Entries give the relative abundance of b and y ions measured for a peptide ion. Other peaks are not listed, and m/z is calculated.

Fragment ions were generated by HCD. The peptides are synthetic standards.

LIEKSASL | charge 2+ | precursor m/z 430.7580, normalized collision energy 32
132.102 : 25.00 y1
219.134 : 25.00 y2
227.175 : 24.00 b2
290.171 : 1.00 y3
377.203 : 5.00 y4
505.298 : 31.01 y5
571.345 : 4.00 b5
634.341 : 100.00 y6
642.382 : 4.00 b6
729.414 : 8.00 b7
747.425 : 32.01 y7

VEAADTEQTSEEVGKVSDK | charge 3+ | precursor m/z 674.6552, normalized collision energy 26
229.118 : 36.01 b2
300.155 : 9.00 b3
349.172 : 2.00 y3
371.193 : 2.00 b4
448.240 : 2.00 y4
589.799 : 1.00 y11^2+
633.357 : 2.00 y6
653.828 : 3.00 y12^2+
718.349 : 4.00 y13^2+
732.425 : 2.00 y7
768.873 : 9.00 y14^2+
826.386 : 18.99 y15^2+
861.468 : 1.00 y8
861.905 : 21.00 y16^2+
897.424 : 100.00 y17^2+
961.945 : 20.00 y18^2+
1077.542 : 2.00 y10
1161.491 : 1.00 b11
1178.590 : 2.00 y11

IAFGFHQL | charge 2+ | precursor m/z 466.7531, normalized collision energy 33
132.102 : 37.99 y1
185.128 : 89.99 b2
260.160 : 18.01 y2
374.692 : 12.00 y6^2+
397.219 : 93.02 y3
544.288 : 18.01 y4
601.309 : 66.99 y5
748.378 : 100.00 y6
819.415 : 83.01 y7